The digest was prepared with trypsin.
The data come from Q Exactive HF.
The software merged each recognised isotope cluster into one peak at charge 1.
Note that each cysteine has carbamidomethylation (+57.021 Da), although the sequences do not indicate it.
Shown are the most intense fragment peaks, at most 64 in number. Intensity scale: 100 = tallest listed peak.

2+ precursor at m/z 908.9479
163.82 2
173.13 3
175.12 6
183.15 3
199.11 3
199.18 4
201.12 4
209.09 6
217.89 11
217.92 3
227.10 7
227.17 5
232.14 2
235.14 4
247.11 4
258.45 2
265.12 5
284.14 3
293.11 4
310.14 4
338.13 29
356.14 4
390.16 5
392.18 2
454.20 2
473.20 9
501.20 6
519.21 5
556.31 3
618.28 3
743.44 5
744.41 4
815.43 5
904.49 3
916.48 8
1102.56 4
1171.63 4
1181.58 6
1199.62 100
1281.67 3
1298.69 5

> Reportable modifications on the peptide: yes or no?
No, none to report.

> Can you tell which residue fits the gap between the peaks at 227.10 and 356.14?
The two peaks differ by 129.04; this matches glutamate (E), residue mass 129.04.

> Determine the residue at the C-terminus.
The residue is arginine (R).

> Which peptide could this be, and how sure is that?
EPEYVPWTATSGPGGIR
Confidence: high, 99%
Other candidates: none found

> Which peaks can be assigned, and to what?
* 175.12 = y1
* 199.11 = a2
* 209.09 = b2-H2O
* 227.10 = b2
* 265.12 = EY-CO internal
* 293.11 = EY internal
* 338.13 = b3-H2O
* 356.14 = b3
* 392.18 = EYV internal
* 501.20 = b4-H2O
* 519.21 = b4
* 556.31 = y6
* 618.28 = b5
* 744.41 = y8
* 815.43 = y9
* 916.48 = y10
* 1102.56 = y11
* 1199.62 = y12
* 1281.67 = y13-NH3
* 1298.69 = y13